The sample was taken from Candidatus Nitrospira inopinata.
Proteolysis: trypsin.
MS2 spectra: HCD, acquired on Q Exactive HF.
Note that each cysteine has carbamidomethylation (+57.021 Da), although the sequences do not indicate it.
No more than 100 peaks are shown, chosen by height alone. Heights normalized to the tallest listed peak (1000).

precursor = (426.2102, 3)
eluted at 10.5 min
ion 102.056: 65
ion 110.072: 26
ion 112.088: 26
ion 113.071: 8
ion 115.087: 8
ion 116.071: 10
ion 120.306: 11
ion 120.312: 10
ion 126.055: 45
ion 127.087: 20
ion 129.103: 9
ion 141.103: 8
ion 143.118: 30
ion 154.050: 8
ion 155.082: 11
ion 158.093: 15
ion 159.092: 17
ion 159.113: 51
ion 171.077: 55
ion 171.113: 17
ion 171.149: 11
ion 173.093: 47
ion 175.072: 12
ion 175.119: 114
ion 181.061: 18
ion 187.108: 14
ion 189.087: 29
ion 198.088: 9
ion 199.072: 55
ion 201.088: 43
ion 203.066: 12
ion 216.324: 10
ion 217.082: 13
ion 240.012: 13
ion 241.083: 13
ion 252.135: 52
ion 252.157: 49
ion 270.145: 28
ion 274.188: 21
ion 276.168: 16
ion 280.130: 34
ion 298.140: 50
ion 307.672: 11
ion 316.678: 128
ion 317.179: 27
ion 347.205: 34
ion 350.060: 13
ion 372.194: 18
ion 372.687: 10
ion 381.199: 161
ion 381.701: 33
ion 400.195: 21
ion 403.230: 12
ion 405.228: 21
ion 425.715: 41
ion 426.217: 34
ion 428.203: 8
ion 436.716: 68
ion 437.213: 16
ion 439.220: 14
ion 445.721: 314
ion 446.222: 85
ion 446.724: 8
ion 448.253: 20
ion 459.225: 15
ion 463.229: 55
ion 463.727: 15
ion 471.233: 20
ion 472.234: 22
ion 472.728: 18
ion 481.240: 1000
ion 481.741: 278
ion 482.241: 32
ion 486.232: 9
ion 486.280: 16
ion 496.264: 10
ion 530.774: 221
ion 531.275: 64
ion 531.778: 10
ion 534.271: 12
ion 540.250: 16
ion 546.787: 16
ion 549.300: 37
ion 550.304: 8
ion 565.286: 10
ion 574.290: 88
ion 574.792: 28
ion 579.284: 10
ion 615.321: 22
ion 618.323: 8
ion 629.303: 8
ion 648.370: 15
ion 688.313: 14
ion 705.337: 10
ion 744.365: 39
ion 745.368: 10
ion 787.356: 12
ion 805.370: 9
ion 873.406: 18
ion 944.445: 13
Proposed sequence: ESVAEEERATR
ID confidence: confident, 99%
Modified residues: none
Explained intensity: 79%
Backbone bonds with an ion: 10 of 10
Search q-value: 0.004
Species: Candidatus Nitrospira
Neutral mass: 1275.609 Da
Residues the ladder does not order: none
Annotation: 481.240 = y8++ | 445.721 = y7++ | 481.741 = y8++ M+1 | 530.774 = y9++ | 381.199 = y6++ | 316.678 = y5++ | 175.119 = y1 | 574.290 = y10++ | 446.222 = y7++ M+1 | 436.716 = y7-H2O++ | 102.056 = a1 | 531.275 = y9++ M+1 | 199.072 = b2-H2O | 159.113 = internal-SV-CO | 298.140 = b3-H2O | 252.157 = y4++ | 173.093 = internal-AT | 201.088 = internal-AE | 744.365 = y6-NH3 | 347.205 = y3 | 381.701 = y6++ M+1 | 482.241 = y8++ M+2 | 143.118 = internal-VA-CO | 189.087 = a2 | 574.792 = y10++ M+1 | 317.179 = y5++ M+1 | 112.088 = imm(R-NH3) | 472.234 = y8-H2O++ | 615.321 = y5-NH3 | 472.728 = y8-NH3++ | 372.194 = y6-H2O++ | 873.406 = y7-NH3 | 171.113 = internal-VA | 486.280 = y4-NH3 | 276.168 = y2 | 437.213 = y7-H2O++ M+1 | 158.093 = y1-NH3 | 187.108 = internal-SV | 217.082 = b2 | 944.445 = y8-NH3 | 155.082 = internal-AT-H2O | 307.672 = y5-H2O++ | 372.687 = y6-NH3++ | 565.286 = y10-H2O++ | 745.368 = y6-NH3 M+1 | 531.778 = y9++ M+2 | 486.232 = internal-EERA | 446.724 = y7++ M+2